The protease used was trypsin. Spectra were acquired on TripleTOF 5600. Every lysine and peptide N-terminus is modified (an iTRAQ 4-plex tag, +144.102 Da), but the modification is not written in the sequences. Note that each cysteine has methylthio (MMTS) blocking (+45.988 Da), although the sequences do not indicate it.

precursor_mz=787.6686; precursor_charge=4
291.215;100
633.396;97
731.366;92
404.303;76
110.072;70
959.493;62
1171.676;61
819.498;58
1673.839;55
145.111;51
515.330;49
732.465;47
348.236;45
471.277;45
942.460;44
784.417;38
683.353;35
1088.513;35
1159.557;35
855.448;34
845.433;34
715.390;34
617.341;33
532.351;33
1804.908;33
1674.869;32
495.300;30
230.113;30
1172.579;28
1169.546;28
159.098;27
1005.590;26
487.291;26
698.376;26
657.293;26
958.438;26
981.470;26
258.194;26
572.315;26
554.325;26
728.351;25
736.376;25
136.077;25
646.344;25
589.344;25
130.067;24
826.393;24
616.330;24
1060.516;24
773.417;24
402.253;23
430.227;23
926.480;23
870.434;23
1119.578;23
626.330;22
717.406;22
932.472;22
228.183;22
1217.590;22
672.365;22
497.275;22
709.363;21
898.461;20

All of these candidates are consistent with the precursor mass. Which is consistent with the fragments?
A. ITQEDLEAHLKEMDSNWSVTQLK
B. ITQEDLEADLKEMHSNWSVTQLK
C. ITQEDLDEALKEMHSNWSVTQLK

Option: C; peptide: ITQEDLDEALKEMHSNWSVTQLK. The matched b and y ions number 11 for A, 14 for B and 16 for C.

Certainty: near certain, 99%
Assigned peaks: y1 291.22, y2 404.30, y3 532.35, y4 633.40, y5 732.47, y6 819.50, y7 1005.59, y10++ 672.37, b1 258.19, b3 487.29, b4 616.33, b5 731.37, b7 959.49, b8 1088.51, b9 1159.56, b13 1804.91, y3-NH3 515.33, b7-NH3 942.46, a8 1060.52, int TQ 230.11, imm. H 110.07